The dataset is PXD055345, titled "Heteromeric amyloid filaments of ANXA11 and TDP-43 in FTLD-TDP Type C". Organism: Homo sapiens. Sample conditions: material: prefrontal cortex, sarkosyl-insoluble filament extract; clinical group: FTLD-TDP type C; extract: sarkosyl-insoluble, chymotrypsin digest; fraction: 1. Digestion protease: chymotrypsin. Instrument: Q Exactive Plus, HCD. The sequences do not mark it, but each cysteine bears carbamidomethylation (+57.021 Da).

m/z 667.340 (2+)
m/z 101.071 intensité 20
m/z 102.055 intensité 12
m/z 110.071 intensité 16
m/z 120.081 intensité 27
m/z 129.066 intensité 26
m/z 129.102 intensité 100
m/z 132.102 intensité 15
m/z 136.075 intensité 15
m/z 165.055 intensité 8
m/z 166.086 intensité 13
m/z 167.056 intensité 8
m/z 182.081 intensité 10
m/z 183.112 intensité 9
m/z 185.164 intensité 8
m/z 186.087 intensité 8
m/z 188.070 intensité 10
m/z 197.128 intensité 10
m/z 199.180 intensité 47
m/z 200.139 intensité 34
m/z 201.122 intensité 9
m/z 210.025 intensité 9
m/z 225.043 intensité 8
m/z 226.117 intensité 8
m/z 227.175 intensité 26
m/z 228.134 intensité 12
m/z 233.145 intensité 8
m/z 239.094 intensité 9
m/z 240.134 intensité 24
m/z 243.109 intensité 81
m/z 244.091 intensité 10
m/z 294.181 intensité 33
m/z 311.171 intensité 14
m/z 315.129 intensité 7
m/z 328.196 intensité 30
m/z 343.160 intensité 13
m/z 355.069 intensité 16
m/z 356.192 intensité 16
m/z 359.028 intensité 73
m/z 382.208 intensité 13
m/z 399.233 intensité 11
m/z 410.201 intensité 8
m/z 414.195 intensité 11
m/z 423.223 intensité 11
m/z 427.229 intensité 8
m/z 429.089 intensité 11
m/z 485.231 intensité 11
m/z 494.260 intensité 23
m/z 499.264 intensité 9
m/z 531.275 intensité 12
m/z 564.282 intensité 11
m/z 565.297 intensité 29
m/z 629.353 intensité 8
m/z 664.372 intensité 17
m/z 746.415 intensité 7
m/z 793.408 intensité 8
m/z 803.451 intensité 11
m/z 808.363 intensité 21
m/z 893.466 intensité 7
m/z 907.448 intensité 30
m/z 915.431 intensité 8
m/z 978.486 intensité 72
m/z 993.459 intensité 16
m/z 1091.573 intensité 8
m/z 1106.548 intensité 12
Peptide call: GANIANEVAAEKF, 0.99
Modified residues: none
Elemental formula: C58H92N16O20
Monoisotopic mass: 1332.6674 Da
Explained intensity: 42%
Cleavages seen: 10 of 12
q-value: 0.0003
Measured neutral mass: 1332.665 Da
Specificity: one end was not made by the enzyme
Residues the ladder does not order: G1-A2, E7-V8
Peaks accounted for:
166.09	y1
294.18	y2
423.22	y3
494.26	y4
565.30	y5
793.41	y7
907.45	y8
978.49	y9
1091.57	y10
129.07	b2
243.11	b3
356.19	b4
427.23	b5
410.20	b5-NH3
101.07	a2
328.20	a4
399.23	a5
315.13	internal ANE
343.16	internal NEV
414.20	internal ANEV
102.06	E immonium
120.08	F immonium